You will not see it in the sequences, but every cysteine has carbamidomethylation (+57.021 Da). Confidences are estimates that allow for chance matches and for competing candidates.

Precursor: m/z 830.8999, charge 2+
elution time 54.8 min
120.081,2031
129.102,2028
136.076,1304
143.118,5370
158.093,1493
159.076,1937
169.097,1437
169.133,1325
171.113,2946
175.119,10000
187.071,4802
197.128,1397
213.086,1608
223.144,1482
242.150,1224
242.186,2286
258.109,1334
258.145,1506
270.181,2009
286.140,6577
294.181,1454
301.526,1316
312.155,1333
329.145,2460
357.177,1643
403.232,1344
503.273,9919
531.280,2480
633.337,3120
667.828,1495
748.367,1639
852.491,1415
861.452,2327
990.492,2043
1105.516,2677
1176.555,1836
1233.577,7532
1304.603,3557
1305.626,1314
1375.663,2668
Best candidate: DAVAAGADEIDMVIDR (confidence 99%)
PTMs: none; Molecular formula: C68H113N19O27S; Monoisotopic mass: 1659.7774 Da; Error: +4.7 ppm; Species: Streptomyces peucetius; Measured neutral mass: 1659.785 Da; Order not shown by the fragments: D1-A2, M12-V13, I14-D15
Interpreted peaks: 175.12 = y1; 403.23 = y3; 633.34 = y5; 748.37 = y6; 861.45 = y7; 990.49 = y8; 1105.52 = y9; 1176.56 = y10; 1233.58 = y11; 1304.60 = y12; 1375.66 = y13; 187.07 = b2; 286.14 = b3; 357.18 = b4; 158.09 = y1-NH3; 159.08 = a2; 258.15 = a3; 143.12 = internal-AV-CO; 171.11 = internal-AV; 242.15 = internal-AVA

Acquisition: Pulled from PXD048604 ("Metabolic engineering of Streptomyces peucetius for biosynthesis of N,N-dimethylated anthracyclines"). Organism(s): Streptomyces peucetius subsp. caesius. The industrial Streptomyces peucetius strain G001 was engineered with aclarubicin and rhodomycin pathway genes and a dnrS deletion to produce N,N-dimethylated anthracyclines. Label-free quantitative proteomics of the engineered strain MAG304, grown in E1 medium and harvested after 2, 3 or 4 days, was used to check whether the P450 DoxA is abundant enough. Protease: trypsin. Acquisition details: instrument Q Exactive HF, fragmentation HCD.